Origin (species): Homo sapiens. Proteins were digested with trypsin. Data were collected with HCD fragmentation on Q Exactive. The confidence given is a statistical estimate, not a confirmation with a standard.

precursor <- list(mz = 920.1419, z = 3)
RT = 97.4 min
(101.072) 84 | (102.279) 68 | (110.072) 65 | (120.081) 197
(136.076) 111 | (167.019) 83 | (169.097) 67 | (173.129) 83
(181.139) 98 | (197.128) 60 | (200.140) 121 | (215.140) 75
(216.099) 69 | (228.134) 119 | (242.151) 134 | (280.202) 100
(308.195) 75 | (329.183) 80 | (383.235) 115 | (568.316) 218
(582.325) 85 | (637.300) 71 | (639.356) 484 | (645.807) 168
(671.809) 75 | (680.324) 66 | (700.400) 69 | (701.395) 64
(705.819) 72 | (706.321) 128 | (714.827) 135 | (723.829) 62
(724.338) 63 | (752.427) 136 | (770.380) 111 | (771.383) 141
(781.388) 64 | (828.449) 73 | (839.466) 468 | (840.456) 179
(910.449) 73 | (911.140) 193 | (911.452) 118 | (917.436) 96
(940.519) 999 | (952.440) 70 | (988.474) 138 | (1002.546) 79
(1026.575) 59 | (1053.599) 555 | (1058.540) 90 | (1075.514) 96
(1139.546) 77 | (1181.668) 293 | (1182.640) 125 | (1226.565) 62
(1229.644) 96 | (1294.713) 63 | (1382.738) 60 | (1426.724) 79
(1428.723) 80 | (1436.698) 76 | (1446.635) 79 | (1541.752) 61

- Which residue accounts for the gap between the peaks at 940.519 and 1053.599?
  Observed 113.080, residue mass 113.084, matched to leucine or isoleucine (L/I).

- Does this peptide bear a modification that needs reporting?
  Yes: a heavy SILAC label on R26.

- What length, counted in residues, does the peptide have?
  It has 26 residues.

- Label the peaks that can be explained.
  y1 +R[Label:13C(6)]	181.14
y3 +TT	383.24
y5 +NA	568.32
y6 +A	639.36
y7 +I	752.43
y8 +S	839.47
y9 +T	940.52
y10 +I	1053.60
y11 +Q	1181.67
b7	770.38
b8 +F	917.44
b9 +A	988.47
b10 +S	1075.51
b12(2+) +NT	645.81
y11-H2O(2+)	582.33
b12-NH3(2+)	637.30
b13-H2O(2+)	680.32
b14-H2O(2+)	723.83
b14-NH3(2+)	724.34
int(TI-H2O)	197.13
int(TI)	215.14
int(NT)	216.10
int(LQ)	242.15
int(SLQ)	329.18
Q immonium	101.07
H immonium	110.07
F immonium	120.08

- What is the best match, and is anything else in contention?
  FAAEHTIFASNTSSLQITSIANATTR[Label:13C(6)], high

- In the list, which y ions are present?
  y1, y3, y5, y6, y7, y8, y9, y10 and y11.